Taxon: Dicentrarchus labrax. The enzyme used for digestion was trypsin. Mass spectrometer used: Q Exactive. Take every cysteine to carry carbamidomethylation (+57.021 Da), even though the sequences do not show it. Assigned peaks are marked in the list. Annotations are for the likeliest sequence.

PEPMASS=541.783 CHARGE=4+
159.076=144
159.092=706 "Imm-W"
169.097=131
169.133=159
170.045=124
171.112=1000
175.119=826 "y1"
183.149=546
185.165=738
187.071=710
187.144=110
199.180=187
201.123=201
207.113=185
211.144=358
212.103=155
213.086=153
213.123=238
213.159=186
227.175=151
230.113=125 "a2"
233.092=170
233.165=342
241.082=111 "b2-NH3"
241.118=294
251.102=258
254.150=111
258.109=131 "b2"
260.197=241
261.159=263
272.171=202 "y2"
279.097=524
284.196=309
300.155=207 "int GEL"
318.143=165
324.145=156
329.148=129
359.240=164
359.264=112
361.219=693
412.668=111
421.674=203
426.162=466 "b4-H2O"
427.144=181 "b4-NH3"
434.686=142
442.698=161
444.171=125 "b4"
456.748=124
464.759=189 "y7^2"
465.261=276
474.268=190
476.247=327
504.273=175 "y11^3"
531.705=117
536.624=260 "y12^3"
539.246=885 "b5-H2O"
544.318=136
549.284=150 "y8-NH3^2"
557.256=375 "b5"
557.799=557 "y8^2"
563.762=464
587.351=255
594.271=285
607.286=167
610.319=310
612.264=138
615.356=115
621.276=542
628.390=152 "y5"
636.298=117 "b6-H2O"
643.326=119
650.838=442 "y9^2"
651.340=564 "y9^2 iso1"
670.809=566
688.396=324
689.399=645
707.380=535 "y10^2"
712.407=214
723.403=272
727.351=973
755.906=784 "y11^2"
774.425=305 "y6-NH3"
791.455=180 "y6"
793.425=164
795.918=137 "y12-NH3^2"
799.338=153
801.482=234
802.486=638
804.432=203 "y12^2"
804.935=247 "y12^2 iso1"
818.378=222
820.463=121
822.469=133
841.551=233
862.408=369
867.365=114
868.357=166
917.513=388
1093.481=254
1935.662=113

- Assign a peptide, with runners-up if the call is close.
  QEGELPPLWWHYVTRPR, probability 0.99

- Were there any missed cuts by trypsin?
  No.

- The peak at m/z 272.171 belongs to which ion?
  The signal at m/z 272.171 is annotated y2: the last 2 residues (PR), charge 1+.

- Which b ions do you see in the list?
  b2, b4 and b5.